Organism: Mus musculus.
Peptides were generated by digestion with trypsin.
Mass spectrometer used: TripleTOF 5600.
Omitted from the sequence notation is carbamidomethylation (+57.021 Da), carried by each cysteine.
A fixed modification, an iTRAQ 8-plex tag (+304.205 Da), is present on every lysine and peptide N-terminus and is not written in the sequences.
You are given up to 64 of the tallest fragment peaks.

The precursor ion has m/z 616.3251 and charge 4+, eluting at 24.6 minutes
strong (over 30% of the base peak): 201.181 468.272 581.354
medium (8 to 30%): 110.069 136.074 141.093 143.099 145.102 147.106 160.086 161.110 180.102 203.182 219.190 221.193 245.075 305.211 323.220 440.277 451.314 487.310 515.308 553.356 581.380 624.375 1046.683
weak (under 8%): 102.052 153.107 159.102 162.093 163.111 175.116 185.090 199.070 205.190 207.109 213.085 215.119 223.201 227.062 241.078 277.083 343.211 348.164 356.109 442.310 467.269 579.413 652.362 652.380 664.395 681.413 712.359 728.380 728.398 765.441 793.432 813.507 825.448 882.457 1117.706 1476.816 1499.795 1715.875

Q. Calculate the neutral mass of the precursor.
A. Take the m/z, subtract 1.00728, multiply what remains by 4, and you get 2461.271 Da.

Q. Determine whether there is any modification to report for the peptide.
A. Yes, it has oxidation on M3.

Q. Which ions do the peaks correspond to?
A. y(1) +K at 451.314, y(2)^2 +K at 442.310, y(3) +Y at 1046.683, y(4) +A at 1117.706, y(7) +DED at 1476.816, b(1) +Y at 468.272, b(2) +L at 581.354, b(3) +M[Oxidation] at 728.398, b(3)-CH4SO at 664.395, b(4)-CH4SO at 793.432, a(1) at 440.277, a(2) at 553.356, imm(Y) at 136.074, tag ion at 305.211

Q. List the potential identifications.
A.
  YLM[Oxidation]EEDEDAYKK (99%)

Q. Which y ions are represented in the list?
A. y1, y2, y3, y4 and y7.

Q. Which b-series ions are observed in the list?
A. b1, b2 and b3.